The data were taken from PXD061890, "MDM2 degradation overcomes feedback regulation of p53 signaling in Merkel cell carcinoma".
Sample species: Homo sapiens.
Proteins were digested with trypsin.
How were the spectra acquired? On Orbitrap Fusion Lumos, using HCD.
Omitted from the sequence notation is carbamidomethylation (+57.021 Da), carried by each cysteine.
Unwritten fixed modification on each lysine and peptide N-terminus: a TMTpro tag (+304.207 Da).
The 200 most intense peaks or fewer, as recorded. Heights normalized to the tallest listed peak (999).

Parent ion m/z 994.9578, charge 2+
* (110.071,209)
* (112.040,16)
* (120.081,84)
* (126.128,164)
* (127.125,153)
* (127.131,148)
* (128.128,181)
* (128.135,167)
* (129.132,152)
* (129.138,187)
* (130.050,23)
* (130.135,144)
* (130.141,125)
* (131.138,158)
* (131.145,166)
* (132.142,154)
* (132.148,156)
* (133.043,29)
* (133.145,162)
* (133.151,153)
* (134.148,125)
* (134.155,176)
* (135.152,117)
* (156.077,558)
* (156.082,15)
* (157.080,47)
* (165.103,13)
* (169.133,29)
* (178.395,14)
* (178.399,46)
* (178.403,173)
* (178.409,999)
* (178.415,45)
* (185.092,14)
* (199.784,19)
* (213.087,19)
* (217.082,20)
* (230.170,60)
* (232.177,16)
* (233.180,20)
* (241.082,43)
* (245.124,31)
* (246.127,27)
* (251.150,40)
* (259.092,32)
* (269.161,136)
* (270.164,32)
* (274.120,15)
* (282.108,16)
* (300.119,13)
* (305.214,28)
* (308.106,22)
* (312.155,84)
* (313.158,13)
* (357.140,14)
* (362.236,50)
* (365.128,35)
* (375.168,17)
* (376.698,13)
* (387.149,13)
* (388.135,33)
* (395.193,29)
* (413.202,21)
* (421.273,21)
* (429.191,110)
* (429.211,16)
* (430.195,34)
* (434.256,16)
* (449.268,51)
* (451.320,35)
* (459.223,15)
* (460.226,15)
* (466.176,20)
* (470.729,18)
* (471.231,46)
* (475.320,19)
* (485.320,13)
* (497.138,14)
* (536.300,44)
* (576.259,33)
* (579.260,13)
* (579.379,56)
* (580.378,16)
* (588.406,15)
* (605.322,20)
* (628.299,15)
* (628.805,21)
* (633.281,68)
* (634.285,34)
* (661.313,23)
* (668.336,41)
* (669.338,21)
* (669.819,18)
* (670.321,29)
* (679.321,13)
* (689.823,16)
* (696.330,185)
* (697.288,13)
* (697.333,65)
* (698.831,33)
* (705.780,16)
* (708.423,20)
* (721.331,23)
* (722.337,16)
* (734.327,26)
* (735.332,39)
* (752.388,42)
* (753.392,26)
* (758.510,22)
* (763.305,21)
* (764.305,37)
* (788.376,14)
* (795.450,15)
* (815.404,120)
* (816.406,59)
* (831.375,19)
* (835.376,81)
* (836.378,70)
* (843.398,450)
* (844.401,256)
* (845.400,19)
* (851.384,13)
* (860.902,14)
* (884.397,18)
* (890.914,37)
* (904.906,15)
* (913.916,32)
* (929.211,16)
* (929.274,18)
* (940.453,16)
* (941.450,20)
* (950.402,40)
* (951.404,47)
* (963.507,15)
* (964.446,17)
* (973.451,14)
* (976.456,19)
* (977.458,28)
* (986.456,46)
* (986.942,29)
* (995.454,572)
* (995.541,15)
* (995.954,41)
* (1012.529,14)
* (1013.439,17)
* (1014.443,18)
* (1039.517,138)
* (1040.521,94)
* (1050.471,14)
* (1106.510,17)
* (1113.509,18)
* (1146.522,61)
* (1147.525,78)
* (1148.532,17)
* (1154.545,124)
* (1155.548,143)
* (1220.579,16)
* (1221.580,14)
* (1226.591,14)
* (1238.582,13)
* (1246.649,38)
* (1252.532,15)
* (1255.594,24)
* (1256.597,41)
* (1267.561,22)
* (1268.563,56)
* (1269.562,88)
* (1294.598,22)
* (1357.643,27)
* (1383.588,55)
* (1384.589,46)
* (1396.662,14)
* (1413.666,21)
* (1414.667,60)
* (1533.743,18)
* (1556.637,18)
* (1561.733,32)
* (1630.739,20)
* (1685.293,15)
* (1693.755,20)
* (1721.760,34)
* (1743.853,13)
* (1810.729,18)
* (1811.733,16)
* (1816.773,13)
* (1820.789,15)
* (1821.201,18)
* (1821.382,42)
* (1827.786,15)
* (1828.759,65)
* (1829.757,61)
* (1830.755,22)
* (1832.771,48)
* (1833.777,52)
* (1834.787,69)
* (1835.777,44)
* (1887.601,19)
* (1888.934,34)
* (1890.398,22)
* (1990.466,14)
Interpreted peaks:
156.077 y1 +H
269.161 y2 +L
429.191 y3 +C
576.259 y4 +F
633.281 y5 +G
734.327 y6 +T
835.376 y7 +T
950.402 y8 +D
1146.522 y10 +PV
362.236 b1 +G
449.268 b2 +S
536.300 b3 +S
696.330 b4 +C
843.398 b5 +F
940.453 b6 +P
1039.517 b7 +V
1154.545 b8 +D
1255.594 b9 +T
1413.666 b11 +TG
251.150 y2-H2O
421.273 a2
668.336 a4
815.404 a5
986.456 p-NH3++
312.155 internal-PVD
365.128 internal-GFC
413.202 internal-PVDT
459.223 internal-FPVD
466.176 internal-TGFC
110.071 imm H
120.081 imm F
133.043 imm C(cam)
305.214 cleaved tag
126.128 reporter ion
127.125 reporter ion
127.131 reporter ion
128.128 reporter ion
128.135 reporter ion
129.132 reporter ion
129.138 reporter ion
130.135 reporter ion
130.141 reporter ion
131.138 reporter ion
131.145 reporter ion
132.142 reporter ion
132.148 reporter ion
133.145 reporter ion
133.151 reporter ion
134.148 reporter ion
134.155 reporter ion
135.152 reporter ion
157.080 y1 iso1
270.164 y2 iso1
313.158 internal-PVD iso1
430.195 y3 iso1
634.285 y5 iso1
669.338 a4 iso1
697.333 b4 iso1
816.406 a5 iso1
836.378 y7 iso1
844.401 b5 iso1
845.400 b5 iso2
951.404 y8 iso1
1040.521 b7 iso1
1147.525 y10 iso1
1148.532 y10 iso2
1155.548 b8 iso1
Peptide: GSSCFPVDTTGFCLH (confidence 99%)
Molecular formula: C80[13C]7H130N20[15N]2O27S2
Calculated monoisotopic mass: 1987.9093 Da
Cleavages seen: 14 of 14
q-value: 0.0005
Protein match: Beta-adducin (ADD2, P35612)
Taxon: Homo sapiens
Precursor neutral mass: 1987.901 Da
Cleavage: one end was not made by the enzyme
Residues the ladder does not order: none